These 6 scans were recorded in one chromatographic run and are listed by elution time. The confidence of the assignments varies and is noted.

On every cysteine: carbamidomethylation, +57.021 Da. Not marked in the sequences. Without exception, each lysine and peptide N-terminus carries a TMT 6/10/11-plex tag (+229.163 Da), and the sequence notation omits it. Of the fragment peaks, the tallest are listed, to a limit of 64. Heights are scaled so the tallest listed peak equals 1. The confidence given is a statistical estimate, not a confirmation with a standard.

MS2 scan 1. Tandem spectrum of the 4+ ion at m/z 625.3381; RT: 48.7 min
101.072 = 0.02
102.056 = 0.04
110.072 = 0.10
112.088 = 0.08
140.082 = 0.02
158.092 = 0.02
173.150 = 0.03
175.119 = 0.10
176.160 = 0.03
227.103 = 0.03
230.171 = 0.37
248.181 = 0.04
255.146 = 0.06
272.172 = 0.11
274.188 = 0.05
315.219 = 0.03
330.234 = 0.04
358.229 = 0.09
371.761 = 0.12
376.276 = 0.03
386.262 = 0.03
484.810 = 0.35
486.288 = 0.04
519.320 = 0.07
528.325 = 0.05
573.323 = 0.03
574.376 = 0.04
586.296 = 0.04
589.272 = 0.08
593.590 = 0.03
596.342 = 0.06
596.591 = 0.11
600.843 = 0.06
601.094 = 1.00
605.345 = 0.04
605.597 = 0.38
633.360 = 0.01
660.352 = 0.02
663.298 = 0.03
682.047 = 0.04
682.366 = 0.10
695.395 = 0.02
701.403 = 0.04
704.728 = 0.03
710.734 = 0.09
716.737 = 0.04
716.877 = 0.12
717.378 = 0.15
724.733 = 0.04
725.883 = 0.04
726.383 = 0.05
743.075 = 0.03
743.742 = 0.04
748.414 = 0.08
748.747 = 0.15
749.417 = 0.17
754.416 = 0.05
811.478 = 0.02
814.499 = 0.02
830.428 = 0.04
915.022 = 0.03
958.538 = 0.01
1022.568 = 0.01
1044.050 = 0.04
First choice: QQSSSSKGDS[Phospho]PELKPR
Estimated probability: 99%
Alternatives: nothing close
Calculated monoisotopic mass: 2497.3146 Da
Error: +3.5 ppm
From protein: Disabled homolog 2-interacting protein (Dab2ip, Q3UHC7)
Explained peaks:
m/z 101.072: immonium Q
m/z 102.056: immonium E
m/z 112.088: immonium R-NH3
m/z 158.092: y1-NH3
m/z 175.119: y1
m/z 230.171: intact tag
m/z 255.146: y2-NH3
m/z 272.172: y2
m/z 315.219: y3 2+
m/z 330.234: a1
m/z 358.229: b1
m/z 371.761: y4 2+
m/z 484.810: y6 2+
m/z 486.288: b2
m/z 519.320: y7-H3PO4 2+
m/z 573.323: b3
m/z 596.342: b7 2+
m/z 600.843: precursor-H3PO4 4+
m/z 605.345: y9-H3PO4 2+
m/z 660.352: b4
m/z 682.366: b9 2+
m/z 716.877: b10-H3PO4 2+
m/z 717.378: b10-H3PO4 2+ isotope

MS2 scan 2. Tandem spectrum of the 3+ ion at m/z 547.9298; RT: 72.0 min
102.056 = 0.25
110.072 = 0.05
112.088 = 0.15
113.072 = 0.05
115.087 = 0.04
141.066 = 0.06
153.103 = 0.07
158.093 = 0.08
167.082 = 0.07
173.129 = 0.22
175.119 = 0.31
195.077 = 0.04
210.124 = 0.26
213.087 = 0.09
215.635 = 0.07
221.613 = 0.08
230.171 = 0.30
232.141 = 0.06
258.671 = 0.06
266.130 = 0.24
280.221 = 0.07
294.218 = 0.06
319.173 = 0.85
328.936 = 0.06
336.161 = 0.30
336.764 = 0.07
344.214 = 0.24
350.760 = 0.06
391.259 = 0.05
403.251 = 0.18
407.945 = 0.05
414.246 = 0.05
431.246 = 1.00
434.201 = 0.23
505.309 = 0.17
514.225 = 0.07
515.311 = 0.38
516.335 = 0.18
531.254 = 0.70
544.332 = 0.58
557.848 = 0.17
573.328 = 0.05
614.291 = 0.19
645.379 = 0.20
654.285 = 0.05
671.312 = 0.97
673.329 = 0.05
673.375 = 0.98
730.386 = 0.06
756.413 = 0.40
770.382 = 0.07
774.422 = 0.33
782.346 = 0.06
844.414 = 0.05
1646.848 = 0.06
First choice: NSLETVGT[Phospho]PDSGR
Estimated probability: 99%
Alternatives: nothing close
Calculated monoisotopic mass: 1640.7610 Da
Error: +4.0 ppm
From protein: Synaptotagmin-7 (Syt7, Q9R0N7)
Explained peaks:
m/z 102.056: immonium E
m/z 112.088: immonium R-NH3
m/z 158.093: y1-NH3
m/z 175.119: y1
m/z 213.087: int(PD)
m/z 230.171: intact tag
m/z 232.141: y2
m/z 266.130: y5 2+
m/z 319.173: y3
m/z 336.161: y7-H3PO4 2+
m/z 344.214: b1
m/z 403.251: a2
m/z 431.246: b2
m/z 434.201: y4
m/z 514.225: y5-NH3
m/z 516.335: a3
m/z 531.254: y5
m/z 544.332: b3
m/z 614.291: y6-H3PO4
m/z 645.379: a4
m/z 671.312: y7-H3PO4
m/z 673.375: b4
m/z 756.413: b5-H2O
m/z 770.382: y8-H3PO4
m/z 774.422: b5

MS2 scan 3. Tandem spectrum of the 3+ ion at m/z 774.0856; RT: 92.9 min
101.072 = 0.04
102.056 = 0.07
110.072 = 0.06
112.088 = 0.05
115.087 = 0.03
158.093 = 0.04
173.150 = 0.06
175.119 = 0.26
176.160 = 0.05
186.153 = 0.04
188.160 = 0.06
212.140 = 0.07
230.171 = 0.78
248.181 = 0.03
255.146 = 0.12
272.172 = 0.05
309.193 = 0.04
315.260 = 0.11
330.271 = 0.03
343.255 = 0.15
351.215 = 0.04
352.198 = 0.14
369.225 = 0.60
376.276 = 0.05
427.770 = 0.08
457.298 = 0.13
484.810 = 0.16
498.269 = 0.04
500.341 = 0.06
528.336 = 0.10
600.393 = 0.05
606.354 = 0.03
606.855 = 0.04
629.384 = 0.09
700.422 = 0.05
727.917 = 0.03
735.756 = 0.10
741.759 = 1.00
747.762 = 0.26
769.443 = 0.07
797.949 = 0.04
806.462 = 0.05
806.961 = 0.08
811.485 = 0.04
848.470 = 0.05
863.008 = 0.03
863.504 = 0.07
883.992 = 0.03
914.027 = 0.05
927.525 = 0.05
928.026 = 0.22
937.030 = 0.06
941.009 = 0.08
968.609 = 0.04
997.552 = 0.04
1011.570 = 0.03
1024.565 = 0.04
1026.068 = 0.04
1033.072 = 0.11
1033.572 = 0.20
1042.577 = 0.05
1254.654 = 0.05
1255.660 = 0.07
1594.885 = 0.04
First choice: LNATAS[Phospho]LEQDKIEPPR
Estimated probability: 99%
Alternatives: nothing close
Calculated monoisotopic mass: 2319.2241 Da
Error: +4.7 ppm
From protein: Wolframin (Wfs1, P56695)
Explained peaks:
m/z 101.072: immonium Q
m/z 102.056: immonium E
m/z 112.088: immonium R-NH3
m/z 158.093: y1-NH3
m/z 175.119: y1
m/z 230.171: intact tag
m/z 255.146: y2-NH3
m/z 272.172: y2
m/z 315.260: a1
m/z 343.255: b1
m/z 351.215: y3-H2O
m/z 352.198: y3-NH3
m/z 369.225: y3
m/z 457.298: b2
m/z 484.810: y6 2+
m/z 498.269: y4
m/z 500.341: a3
m/z 528.336: b3
m/z 600.393: int(KIE)
m/z 606.354: y8 2+
m/z 606.855: y8 2+ isotope
m/z 629.384: b4
m/z 700.422: b5
m/z 769.443: b6-H3PO4
m/z 806.462: b11-H3PO4 2+
m/z 806.961: b11-H3PO4 2+ isotope
m/z 863.008: b12-H3PO4 2+
m/z 927.525: b13-H3PO4 2+
m/z 968.609: y6
m/z 1011.570: b8-H3PO4
m/z 1254.654: b10-H3PO4
m/z 1255.660: b10-H3PO4 isotope

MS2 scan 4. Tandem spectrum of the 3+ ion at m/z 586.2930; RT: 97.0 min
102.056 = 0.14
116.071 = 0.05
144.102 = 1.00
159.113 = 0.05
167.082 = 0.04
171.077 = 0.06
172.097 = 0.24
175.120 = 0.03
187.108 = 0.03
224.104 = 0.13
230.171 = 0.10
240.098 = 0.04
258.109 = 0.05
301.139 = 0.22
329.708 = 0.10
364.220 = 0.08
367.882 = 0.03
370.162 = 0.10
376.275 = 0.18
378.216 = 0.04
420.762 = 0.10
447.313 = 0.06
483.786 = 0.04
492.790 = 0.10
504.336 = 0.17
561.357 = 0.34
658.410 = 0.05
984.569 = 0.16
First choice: SNGEVSES[Phospho]PGAGK
Estimated probability: 75%
Alternatives: SNGEVS[Phospho]ESPGAGK (prob. 10%)
From protein: Bromodomain PHD finger transcription factor (Bptf, A2A654)
Explained peaks (first sequence):
m/z 102.056: immonium E
m/z 230.171: intact tag
m/z 329.708: y5 2+
m/z 364.220: y6-H3PO4 2+
m/z 376.275: y1
m/z 504.336: y3
m/z 561.357: y4
m/z 658.410: y5

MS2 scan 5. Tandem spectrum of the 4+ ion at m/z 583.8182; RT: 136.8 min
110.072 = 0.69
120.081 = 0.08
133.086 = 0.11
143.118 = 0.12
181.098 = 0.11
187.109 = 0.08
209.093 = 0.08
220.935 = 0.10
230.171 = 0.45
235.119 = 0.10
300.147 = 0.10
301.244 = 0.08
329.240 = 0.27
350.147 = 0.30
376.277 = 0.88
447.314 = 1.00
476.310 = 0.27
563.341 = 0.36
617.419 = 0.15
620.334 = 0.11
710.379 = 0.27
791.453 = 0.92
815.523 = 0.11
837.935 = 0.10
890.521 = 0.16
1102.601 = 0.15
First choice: VFSLDVPDHPT[Phospho]PTGLAK
Estimated probability: 99%
Alternatives: nothing close
Calculated monoisotopic mass: 2331.2281 Da
Error: +6.7 ppm
From protein: Protein phosphatase 1 regulatory subunit 29 (Elfn2, Q68FM6)
Explained peaks:
m/z 110.072: immonium H
m/z 120.081: immonium F
m/z 230.171: intact tag
m/z 235.119: int(HP)
m/z 301.244: a1
m/z 329.240: b1
m/z 350.147: int(PDH)
m/z 376.277: y1
m/z 447.314: y2
m/z 476.310: b2
m/z 563.341: b3
m/z 617.419: y4
m/z 620.334: b9 2+
m/z 710.379: b11-H3PO4 2+
m/z 791.453: b5
m/z 815.523: y6
m/z 837.935: b14-H3PO4 2+
m/z 890.521: b6
m/z 1102.601: b8

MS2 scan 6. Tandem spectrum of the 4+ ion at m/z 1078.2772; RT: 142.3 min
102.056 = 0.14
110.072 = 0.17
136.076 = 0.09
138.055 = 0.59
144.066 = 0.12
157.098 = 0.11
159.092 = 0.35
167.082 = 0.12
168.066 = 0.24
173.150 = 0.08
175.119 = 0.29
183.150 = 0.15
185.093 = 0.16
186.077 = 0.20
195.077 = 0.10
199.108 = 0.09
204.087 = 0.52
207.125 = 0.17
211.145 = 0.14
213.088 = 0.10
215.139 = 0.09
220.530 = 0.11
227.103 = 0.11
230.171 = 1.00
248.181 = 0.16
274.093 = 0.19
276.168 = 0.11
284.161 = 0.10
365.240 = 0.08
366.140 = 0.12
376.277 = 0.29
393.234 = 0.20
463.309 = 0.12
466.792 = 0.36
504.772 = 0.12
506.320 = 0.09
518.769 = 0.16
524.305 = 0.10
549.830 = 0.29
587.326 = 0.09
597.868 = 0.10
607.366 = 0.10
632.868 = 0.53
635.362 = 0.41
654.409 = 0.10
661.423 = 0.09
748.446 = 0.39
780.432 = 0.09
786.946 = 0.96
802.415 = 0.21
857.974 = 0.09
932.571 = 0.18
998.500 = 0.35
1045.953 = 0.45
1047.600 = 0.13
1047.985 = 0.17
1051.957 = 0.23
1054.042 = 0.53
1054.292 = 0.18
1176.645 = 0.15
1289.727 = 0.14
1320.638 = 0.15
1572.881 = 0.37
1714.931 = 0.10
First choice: YLELPPRPS[Phospho]PESSESDWETLDPSVLEDASLKER
Estimated probability: 85%
Alternatives: nothing close
Calculated monoisotopic mass: 4309.1085 Da
Error: -6.7 ppm
From protein: Late secretory pathway protein AVL9 homolog (Avl9, Q80U56)
Explained peaks:
m/z 102.056: immonium E
m/z 136.076: immonium Y
m/z 157.098: int(PS-CO)
m/z 159.092: immonium W
m/z 167.082: int(PS-H2O)
m/z 175.119: y1
m/z 183.150: int(LP-CO)
m/z 185.093: int(PS)
m/z 199.108: int(PE-CO)
m/z 211.145: int(LP)
m/z 213.088: int(DP)
m/z 215.139: int(TL)
m/z 227.103: int(PE)
m/z 230.171: intact tag
m/z 284.161: int(PSV)
m/z 365.240: a1
m/z 393.234: b1
m/z 466.792: y6 2+
m/z 506.320: b2
m/z 524.305: y7 2+
m/z 549.830: b7 2+
m/z 607.366: a3
m/z 632.868: b9-H3PO4 2+
m/z 635.362: b3
m/z 661.423: y3
m/z 748.446: b4
m/z 786.946: y12 2+
m/z 932.571: y6
m/z 998.500: b16-H3PO4 2+
m/z 1047.600: y7
m/z 1176.645: y8
m/z 1289.727: y9
m/z 1320.638: b21-H3PO4 2+
m/z 1572.881: y12

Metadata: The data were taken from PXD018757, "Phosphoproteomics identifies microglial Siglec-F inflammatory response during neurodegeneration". The biological material was derived from Mus musculus. Recorded for this sample: method: TMT labelled, phosphopeptide enrichment, LC-MS/MS. The proteins were cleaved with trypsin. Fragmentation by HCD.